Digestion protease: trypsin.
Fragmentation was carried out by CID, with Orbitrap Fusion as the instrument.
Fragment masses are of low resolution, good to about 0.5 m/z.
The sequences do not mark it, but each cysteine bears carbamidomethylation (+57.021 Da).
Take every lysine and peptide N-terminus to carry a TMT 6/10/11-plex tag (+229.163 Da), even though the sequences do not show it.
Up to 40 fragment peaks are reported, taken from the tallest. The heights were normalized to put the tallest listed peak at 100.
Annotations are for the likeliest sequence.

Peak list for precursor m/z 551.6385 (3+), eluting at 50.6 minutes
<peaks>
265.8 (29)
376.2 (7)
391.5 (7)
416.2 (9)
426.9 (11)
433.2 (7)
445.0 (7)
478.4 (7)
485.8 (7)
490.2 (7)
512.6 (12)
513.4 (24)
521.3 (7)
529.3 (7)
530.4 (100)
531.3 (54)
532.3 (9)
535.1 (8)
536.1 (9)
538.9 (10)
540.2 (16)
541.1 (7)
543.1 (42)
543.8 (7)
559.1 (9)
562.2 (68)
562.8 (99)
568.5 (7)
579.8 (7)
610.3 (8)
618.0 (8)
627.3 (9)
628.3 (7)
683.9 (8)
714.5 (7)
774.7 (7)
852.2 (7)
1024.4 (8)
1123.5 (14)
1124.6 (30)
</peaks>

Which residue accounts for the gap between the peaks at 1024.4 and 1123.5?
The residue mass of valine (V) is 99.1, which matches the gap of 99.1.

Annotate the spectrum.
y3 530.4
b11^2 562.2
y3^2 265.8
b11 1123.5
b10^2 512.6
b8^2 426.9
b2 416.2
b5 627.3
y13^2 683.9
b10 1024.4
b7^2 391.5
y2 433.2
y1 376.2

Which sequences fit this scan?
GEPGGPGADGVPGK (confidence 0.99)

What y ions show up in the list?
y1, y2, y3 and y13.

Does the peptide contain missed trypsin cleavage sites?
There are none.

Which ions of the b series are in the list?
b2, b5, b7, b8, b10 and b11.